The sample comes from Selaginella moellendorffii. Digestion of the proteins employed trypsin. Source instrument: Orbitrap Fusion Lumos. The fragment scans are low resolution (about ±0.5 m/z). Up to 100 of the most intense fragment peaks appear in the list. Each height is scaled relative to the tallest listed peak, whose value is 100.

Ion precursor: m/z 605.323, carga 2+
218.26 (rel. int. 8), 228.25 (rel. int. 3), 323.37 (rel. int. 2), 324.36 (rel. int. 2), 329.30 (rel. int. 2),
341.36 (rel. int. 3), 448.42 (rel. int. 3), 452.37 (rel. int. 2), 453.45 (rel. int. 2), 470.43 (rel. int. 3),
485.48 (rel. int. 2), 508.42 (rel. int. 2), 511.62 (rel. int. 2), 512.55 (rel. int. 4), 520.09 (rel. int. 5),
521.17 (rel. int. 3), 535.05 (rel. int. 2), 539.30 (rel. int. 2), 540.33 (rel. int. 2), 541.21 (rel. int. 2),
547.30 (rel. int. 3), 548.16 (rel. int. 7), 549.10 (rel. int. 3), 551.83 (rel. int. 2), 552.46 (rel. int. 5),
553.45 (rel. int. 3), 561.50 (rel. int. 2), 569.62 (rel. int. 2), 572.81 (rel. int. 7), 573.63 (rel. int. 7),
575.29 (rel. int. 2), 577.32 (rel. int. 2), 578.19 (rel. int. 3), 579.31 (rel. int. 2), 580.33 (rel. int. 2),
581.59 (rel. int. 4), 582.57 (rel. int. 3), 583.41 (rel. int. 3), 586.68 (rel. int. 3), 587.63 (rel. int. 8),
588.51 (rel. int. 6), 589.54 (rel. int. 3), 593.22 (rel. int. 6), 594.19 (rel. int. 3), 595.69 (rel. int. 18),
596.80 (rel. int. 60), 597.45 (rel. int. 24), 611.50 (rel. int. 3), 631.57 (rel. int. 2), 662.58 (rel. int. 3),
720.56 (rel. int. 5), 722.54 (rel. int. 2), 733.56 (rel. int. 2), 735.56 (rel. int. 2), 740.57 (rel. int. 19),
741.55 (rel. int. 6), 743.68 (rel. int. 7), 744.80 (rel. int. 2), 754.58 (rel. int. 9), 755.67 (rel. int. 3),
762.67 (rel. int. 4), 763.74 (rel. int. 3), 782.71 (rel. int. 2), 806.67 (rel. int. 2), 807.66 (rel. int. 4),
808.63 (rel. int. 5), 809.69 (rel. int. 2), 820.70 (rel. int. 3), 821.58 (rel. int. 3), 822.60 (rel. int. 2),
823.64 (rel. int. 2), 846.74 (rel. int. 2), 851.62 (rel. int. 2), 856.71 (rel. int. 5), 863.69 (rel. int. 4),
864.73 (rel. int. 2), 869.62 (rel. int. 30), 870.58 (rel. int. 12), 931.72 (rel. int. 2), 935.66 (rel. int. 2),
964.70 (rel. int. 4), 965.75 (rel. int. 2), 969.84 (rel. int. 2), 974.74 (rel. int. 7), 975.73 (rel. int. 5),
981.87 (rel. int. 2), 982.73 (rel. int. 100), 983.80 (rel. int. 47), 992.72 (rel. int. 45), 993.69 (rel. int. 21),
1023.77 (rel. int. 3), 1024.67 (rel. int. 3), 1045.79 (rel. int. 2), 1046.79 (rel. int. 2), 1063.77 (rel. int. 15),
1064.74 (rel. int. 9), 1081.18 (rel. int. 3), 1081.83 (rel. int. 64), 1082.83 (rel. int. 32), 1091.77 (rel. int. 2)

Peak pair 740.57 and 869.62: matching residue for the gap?
Here the gap is 129.05, a match for glutamate (E) with its residue mass of 129.04.

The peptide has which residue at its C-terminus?
Lysine (K).

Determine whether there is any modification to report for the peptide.
No, there is none to report.

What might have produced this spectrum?
KVLEEYTEAK
Reliability: 99%
Could also be: none found

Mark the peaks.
{"y8": 982.73, "y9": 1081.83, "precursor-H2O^2": 596.80, "y8 isotope": 983.80, "b8": 992.72, "y9 isotope": 1082.83, "y7": 869.62, "b8 isotope": 993.69, "y6": 740.57, "b9": 1063.77, "y7 isotope": 870.58, "y2": 218.26, "b8-H2O": 974.74, "y6 isotope": 741.55, "b5-H2O": 581.59, "b7": 863.69, "b6": 762.67, "y4": 448.42, "y5": 611.50, "b3": 341.36, "b4": 470.43, "y6-H2O": 722.54, "b7 isotope": 864.73, "y7-H2O": 851.62, "b9-H2O": 1045.79}